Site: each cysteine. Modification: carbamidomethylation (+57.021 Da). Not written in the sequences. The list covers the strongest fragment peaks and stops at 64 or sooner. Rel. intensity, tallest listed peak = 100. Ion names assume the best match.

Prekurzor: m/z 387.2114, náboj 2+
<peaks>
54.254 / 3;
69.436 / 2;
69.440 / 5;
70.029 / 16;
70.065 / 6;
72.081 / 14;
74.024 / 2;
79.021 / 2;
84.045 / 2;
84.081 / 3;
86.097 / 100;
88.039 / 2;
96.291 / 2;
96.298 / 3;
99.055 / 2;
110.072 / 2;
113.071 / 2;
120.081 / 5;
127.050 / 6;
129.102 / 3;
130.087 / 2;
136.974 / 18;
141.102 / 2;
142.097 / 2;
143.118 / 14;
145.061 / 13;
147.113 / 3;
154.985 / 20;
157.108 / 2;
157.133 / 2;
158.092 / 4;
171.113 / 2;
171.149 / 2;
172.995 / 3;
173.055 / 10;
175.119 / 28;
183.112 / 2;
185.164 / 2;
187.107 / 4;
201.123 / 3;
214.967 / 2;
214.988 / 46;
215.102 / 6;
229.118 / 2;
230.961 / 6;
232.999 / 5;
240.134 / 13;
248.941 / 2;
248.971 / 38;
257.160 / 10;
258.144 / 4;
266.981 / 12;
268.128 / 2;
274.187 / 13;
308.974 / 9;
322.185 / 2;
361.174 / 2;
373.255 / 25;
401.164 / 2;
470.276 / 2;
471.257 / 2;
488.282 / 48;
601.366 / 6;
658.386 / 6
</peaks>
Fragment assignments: 86.097 (immonium L/I), 488.282 (y4), 175.119 (y1), 373.255 (y3), 72.081 (immonium V), 143.118 (int(GL-CO)), 145.061 (a2), 274.187 (y2), 173.055 (b2), 257.160 (y2-NH3), 215.102 (int(DV)), 601.366 (y5), 658.386 (y6), 158.092 (y1-NH3), 187.107 (int(DV-CO)), 258.144 (a3), 201.123 (int(LD-CO)), 471.257 (y4-NH3), 171.113 (int(GL)), 229.118 (int(LD)), 88.039 (a1), 470.276 (y4-H2O), 268.128 (b3-H2O), 157.108 (y1-H2O), 401.164 (b4)
Candidate sequences:
- N(+0.98)GLDVVR, 0.99
Calculated monoisotopic mass: 772.4079 Da | Matched intensity: 55% | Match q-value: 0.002 | Protein match: L-lactate dehydrogenase (lldD, Q8XDF7) | Location: 311-317

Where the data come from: The specimen is from Escherichia coli. Peptides were generated by digestion with trypsin. How were the spectra acquired? On Q Exactive, using HCD.